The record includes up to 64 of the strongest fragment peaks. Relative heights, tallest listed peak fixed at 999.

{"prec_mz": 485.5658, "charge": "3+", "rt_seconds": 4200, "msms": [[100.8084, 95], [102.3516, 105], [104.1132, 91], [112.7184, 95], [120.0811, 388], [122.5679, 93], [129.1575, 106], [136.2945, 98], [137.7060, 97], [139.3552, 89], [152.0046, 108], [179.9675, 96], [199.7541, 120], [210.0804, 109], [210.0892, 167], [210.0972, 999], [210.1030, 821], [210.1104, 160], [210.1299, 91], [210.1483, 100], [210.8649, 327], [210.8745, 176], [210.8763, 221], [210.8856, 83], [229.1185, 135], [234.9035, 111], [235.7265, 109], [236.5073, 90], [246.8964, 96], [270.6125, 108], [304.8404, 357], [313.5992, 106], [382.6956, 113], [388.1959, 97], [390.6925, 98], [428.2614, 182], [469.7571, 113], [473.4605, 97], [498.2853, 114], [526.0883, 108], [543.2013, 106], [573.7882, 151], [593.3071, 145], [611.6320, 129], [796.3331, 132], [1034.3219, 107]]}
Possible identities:
* LDIDEFETGLM(ox)R, 0.60
Measured neutral mass: 1453.676 Da
Peaks accounted for: 120.0811 [Imm-F], 229.1185 [b2], 428.2614 [y4-CH4SO], 593.3071 [y5]

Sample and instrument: The sample analysed here came from Bacillus subtilis subsp. subtilis str. 168. Whole-cell crosslinking mass spectrometry maps protein-protein interactions in Bacillus subtilis. Cells were crosslinked in suspension with the cleavable crosslinker DSSO, lysed, and this dataset covers the cell debris (insoluble) proteome, digested, enriched and fractionated by strong cation exchange and peptide size exclusion chromatography. Interactions were used to validate AlphaFold-Multimer structural models. Sample details: strain: 168; material: cell debris (insoluble fraction); treatment: in-cell crosslinking with DSSO; fraction: SCX 14. Peptides were generated by digestion with trypsin. Mass spectrometer: Q Exactive HF.